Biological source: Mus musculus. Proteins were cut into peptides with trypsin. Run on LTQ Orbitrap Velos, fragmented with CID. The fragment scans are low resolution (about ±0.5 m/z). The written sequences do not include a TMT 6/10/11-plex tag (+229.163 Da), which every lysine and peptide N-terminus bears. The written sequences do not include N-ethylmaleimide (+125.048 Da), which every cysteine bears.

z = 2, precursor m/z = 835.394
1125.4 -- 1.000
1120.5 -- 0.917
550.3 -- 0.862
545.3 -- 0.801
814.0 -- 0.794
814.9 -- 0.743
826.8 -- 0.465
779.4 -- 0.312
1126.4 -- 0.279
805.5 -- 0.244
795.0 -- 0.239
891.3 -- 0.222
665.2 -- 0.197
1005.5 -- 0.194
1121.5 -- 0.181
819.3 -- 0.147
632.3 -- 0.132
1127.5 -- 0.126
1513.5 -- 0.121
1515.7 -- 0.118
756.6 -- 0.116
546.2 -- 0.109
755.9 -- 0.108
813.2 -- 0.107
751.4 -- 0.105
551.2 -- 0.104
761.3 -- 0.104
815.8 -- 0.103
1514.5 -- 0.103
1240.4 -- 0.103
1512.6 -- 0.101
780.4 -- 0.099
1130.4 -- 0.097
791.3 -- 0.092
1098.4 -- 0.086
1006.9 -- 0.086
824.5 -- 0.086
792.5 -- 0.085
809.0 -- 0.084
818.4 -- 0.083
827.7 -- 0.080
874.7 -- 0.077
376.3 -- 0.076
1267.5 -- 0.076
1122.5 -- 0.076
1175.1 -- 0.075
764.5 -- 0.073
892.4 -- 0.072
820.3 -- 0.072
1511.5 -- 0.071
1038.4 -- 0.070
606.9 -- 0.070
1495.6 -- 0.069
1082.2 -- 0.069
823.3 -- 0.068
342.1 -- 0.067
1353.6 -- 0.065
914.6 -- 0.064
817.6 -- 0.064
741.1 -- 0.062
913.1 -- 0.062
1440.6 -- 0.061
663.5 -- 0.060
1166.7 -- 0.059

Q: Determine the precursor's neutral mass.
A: The m/z less the proton mass (1.00728), all multiplied by 2, is 1668.773 Da.

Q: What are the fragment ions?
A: 550.3 (y3+); 665.2 (y4+); 891.3 (y6+); 1038.4 (y7+); 1125.4 (y8+); 1240.4 (y9+); 1353.6 (y10+); 545.3 (b3+); 632.3 (b4+); 779.4 (b5+); 1005.5 (b7+); 1120.5 (b8+); 1267.5 (b9+); 1495.6 (b10+); 761.3 (b5-H2O+); 751.4 (a5+); 826.8 (p-H2O++); 546.2 (b3+ iso1); 551.2 (y3+ iso1); 780.4 (b5+ iso1); 892.4 (y6+ iso1); 1121.5 (b8+ iso1); 1126.4 (y8+ iso1)

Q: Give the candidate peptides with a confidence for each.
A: SLDSFPEDFCR 99%

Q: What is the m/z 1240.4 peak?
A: The ion observed at m/z 1240.4 is y9+. It represents the last 9 residues (DSFPEDFCR), charge 1+.

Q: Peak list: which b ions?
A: b3, b4, b5, b7, b8, b9 and b10.

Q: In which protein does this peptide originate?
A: N-terminal kinase-like protein (Scyl1, Q9EQC5), residues 300 to 310.